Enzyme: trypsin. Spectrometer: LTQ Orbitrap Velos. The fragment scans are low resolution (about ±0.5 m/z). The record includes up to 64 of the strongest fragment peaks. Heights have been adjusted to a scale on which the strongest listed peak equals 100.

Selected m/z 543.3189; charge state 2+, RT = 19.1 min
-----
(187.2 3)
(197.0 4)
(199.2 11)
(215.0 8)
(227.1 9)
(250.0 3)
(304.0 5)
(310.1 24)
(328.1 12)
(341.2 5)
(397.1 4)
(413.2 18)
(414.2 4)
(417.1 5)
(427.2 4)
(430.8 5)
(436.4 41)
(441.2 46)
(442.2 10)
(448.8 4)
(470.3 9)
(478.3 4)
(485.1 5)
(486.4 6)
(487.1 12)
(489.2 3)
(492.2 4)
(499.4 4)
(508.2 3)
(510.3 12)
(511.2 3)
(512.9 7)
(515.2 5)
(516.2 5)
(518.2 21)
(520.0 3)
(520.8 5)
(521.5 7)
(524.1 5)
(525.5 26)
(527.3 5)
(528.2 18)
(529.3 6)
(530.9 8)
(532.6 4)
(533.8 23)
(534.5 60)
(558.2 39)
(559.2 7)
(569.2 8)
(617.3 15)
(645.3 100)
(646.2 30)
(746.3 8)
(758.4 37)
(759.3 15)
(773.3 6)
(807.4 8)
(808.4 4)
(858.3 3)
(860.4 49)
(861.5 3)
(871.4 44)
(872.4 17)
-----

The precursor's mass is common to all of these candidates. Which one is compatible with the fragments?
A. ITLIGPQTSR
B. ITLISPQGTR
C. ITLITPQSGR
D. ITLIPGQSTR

B fits best. Matched b and y ion counts: 8 for A, 10 for B, 8 for C and 8 for D.

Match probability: 99%
Fragment annotation: [(197.0, "b2-H2O+"), (215.0, "b2+"), (310.1, "b3-H2O+"), (328.1, "b3+"), (413.2, "a4+"), (436.4, "y8++"), (441.2, "b4+"), (442.2, "b4+ isotope"), (510.3, "b5-H2O+"), (511.2, "b5-H2O+ isotope"), (528.2, "b5+"), (529.3, "b5+ isotope"), (534.5, "p-H2O++"), (558.2, "y5+"), (559.2, "y5+ isotope"), (645.3, "y6+"), (646.2, "y6+ isotope"), (758.4, "y7+"), (759.3, "y7+ isotope"), (871.4, "y8+"), (872.4, "y8+ isotope")]